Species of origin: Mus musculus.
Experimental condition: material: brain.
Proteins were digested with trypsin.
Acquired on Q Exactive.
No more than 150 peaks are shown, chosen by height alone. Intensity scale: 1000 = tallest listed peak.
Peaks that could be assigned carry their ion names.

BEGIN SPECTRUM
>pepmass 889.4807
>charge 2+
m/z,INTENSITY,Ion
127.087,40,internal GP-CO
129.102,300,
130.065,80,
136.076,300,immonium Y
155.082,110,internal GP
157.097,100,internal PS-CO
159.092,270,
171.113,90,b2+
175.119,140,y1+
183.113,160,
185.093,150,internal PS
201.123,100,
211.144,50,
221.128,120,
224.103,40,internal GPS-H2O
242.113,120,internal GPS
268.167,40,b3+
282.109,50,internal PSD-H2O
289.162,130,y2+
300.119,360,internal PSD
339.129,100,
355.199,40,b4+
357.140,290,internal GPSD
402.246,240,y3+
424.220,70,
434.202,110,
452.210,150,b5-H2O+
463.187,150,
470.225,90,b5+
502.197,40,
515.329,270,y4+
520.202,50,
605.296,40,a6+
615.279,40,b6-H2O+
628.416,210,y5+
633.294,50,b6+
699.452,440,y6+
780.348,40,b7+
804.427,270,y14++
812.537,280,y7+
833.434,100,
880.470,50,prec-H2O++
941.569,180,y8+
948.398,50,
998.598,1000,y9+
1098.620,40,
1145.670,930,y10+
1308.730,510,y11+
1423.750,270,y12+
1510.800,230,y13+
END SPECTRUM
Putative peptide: LGPSDYFGEIALLLNR
Conf.: 0.99
Mods: none
Elemental formula: C82H128N20O24
Intensity explained: 80%
Cleavages seen: 14 of 15
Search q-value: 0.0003
Stretches of unproven order: L1-G2